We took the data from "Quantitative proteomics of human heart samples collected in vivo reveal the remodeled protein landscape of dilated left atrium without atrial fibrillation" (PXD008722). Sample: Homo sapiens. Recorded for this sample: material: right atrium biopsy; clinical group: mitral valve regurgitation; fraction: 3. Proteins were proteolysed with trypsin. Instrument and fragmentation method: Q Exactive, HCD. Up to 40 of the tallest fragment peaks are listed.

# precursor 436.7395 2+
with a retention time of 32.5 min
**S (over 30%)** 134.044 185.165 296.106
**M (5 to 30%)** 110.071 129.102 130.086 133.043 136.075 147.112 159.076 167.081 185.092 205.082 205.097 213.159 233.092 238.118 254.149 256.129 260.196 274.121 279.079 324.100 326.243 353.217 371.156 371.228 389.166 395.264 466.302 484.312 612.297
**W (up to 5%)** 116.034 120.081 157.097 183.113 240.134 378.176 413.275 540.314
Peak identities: y1 +D (134.044) | y2 +A (205.082) | y4 +PS (389.166) | b2 +VI (213.159) | b3 +I (326.243) | b4 +S (413.275) | b5 +A (484.312) | y1-H2O (116.034) | y4-H2O (371.156) | b4-H2O (395.264) | b5-H2O (466.302) | a2 (185.165) | internal-SAP-H2O (238.118) | internal-SAP (256.129)
Peptide call: VIISAPSAD
Probability correct: 0.99
Lower-ranked matches: none close
Monoisotopic mass: 871.4651 Da
Precursor error: -0.7 ppm
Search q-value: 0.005
Neutral mass: 871.464 Da
Order not shown by the fragments: V1-I2, P6-S7